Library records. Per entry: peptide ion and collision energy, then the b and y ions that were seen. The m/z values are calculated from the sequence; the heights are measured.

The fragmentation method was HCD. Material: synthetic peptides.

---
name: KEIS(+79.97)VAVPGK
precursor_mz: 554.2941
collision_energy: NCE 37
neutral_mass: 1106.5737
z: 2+
mz_values: [147.113, 204.134, 258.145, 301.187, 371.229, 400.255, 471.293, 708.333, 807.401]
intensity_values: [16, 29, 5, 100, 4, 6, 2, 3, 2]
ann: ["y1", "y2", "b2", "y3", "b3", "y4", "y5", "b6", "b7"]

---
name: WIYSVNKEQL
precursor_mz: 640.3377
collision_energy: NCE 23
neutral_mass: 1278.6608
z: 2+
mz_values: [132.102, 260.160, 300.171, 463.234, 490.756, 510.761, 517.298, 550.266, 574.790, 631.341, 649.334, 730.409, 817.441, 891.472, 980.505, 1020.515, 1093.589, 1148.573]
intensity_values: [2, 4, 45, 8, 6, 1, 2, 3, 15, 21, 2, 9, 25, 1, 100, 10, 6, 4]
ann: ["y1", "y2", "b2", "b3", "y8++", "b8++", "y4", "b4", "b9++", "y5", "b5", "y6", "y7", "b7", "y8", "b8", "y9", "b9"]

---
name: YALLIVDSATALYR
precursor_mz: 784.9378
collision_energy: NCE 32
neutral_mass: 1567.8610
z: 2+
mz_values: [175.119, 235.108, 338.182, 348.192, 451.266, 461.276, 522.303, 574.360, 623.351, 694.388, 781.420, 896.447, 995.516, 1108.600, 1221.684, 1334.768]
intensity_values: [7, 70, 5, 82, 4, 31, 5, 5, 9, 9, 37, 53, 100, 67, 24, 5]
ann: ["y1", "b2", "y2", "b3", "y3", "b4", "y4", "b5", "y5", "y6", "y7", "y8", "y9", "y10", "y11", "y12"]

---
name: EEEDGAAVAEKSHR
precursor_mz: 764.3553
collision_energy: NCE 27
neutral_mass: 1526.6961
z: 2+
mz_values: [175.119, 259.092, 312.178, 388.135, 399.210, 449.249, 484.767, 503.162, 513.278, 527.305, 560.183, 570.791, 631.221, 635.313, 656.347, 699.834, 702.258, 727.385, 801.326, 826.453, 872.363, 897.490, 968.527, 1001.406, 1025.549, 1129.501, 1140.576, 1269.618, 1353.592]
intensity_values: [25, 19, 12, 5, 31, 6, 5, 11, 95, 26, 4, 35, 16, 75, 25, 27, 27, 100, 18, 64, 6, 67, 14, 5, 38, 4, 21, 10, 8]
ann: ["y1", "b2", "y2", "b3", "y3", "y8++", "y9++", "b4", "y10++", "y4", "b5", "y11++", "b6", "y12++", "y5", "y13++", "b7", "y6", "b8", "y7", "b9", "y8", "y9", "b10", "y10", "b11", "y11", "y12", "b13"]

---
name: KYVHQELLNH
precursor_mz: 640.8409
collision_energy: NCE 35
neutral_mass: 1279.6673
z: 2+
mz_values: [156.077, 270.120, 292.166, 383.204, 391.234, 445.728, 495.262, 528.293, 576.793, 656.352, 753.389, 785.394, 890.448, 898.478, 989.516, 1011.562, 1125.605]
intensity_values: [100, 8, 1, 2, 2, 4, 2, 4, 3, 2, 3, 2, 5, 4, 3, 3, 6]
ann: ["y1", "y2", "b2", "y3", "b3", "y7++", "y8++", "b4", "y9++", "b5", "y6", "b6", "y7", "b7", "y8", "b8", "b9"]

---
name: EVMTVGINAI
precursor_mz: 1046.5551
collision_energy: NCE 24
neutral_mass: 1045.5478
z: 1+
mz_values: [461.206, 487.287, 560.275, 586.356, 617.296, 687.404, 730.380, 818.444, 844.423, 915.460]
intensity_values: [19, 18, 33, 22, 31, 25, 67, 28, 21, 100]
ann: ["b4", "y5", "b5", "y6", "b6", "y7", "b7", "y8", "b8", "b9"]

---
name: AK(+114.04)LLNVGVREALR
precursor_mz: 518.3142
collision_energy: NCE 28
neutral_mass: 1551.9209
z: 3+
mz_values: [175.119, 314.182, 400.741, 427.266, 450.275, 507.296, 563.838, 620.380, 741.449]
intensity_values: [1, 8, 2, 4, 1, 9, 31, 100, 3]
ann: ["y1", "b2", "y7++", "b3", "y8++", "y9++", "y10++", "y11++", "y12++"]